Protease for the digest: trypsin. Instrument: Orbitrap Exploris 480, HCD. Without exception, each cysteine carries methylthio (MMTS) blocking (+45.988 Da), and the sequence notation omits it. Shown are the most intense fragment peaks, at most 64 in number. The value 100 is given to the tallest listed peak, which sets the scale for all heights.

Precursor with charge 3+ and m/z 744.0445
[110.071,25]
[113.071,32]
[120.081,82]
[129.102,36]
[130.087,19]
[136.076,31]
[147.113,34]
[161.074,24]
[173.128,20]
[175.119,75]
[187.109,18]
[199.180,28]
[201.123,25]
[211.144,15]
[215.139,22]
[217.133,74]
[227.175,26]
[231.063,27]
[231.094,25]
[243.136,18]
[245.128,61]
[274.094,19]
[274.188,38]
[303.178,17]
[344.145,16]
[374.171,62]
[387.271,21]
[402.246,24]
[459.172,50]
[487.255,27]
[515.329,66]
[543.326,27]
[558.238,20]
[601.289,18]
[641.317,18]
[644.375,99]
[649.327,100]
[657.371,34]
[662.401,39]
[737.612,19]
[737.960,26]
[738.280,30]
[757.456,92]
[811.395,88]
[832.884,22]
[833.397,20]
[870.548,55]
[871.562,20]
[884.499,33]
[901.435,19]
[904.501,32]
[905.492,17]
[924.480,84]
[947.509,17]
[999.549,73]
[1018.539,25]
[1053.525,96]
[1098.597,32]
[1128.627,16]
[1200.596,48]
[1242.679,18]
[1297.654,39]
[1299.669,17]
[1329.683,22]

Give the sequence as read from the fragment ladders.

The precursor at m/z 744.0445 with charge 3+ has a neutral mass of 2229.112 Da.

The y series goes from the C-terminus, and its starting value is water plus a proton (19.018):
y1 175.119: +156.101 = R
y2 274.188: +99.069 = V
y3 387.271: +113.083 = L/I
y4 515.329: +128.058 = Q
y5 644.375: +129.046 = E
y6 757.456: +113.081 = L/I
y7 870.548: +113.092 = L/I
y9 1128.627: +258.079 = perhaps E + E
y10 1242.679: +114.052 = N
Gap between the last y ion and the whole peptide (MH+): 987.44 = a gap of unknown composition

b-ion ladder, read starting at the N-terminus, from a single proton (1.007):
b2 231.063: +230.056 = perhaps D + D
b3 344.145: +113.082 = L/I
b4 459.172: +115.027 = D
b5 558.238: +99.066 = V

From b 558.238, y 1242.679 and the neutral mass: 430.21 = a gap of unknown composition

These singly charged ions give only part of the sequence: <230.056>LDV<430.21>N<258.079>LLEQLVR. L = Leu or Ile.

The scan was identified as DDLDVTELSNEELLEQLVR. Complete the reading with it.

230.056 = DD (calculated 230.054)
430.21 = TELS (calculated 430.206)
258.079 = EE (calculated 258.085)
The peptide's calculated mass is 2229.101 Da.

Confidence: confident
Assignments: y(1) 175.119; b(2) 231.063; y(2) 274.188; b(3) 344.145; y(3) 387.271; b(4) 459.172; y(4) 515.329; b(5) 558.238; y(5) 644.375; y(6) 757.456; y(7) 870.548; y(9) 1128.627; y(10) 1242.679; y(11) 1329.683
Probably co-isolated: LLLEVSYEAIVDGGINPASLR, 3+, precursor 743.75. Ions: b(2) 227.175; y(5) 543.326; y(6) 657.371; y(9) 884.499; b(8) 947.509; b(9) 1018.539; y(11) 1098.597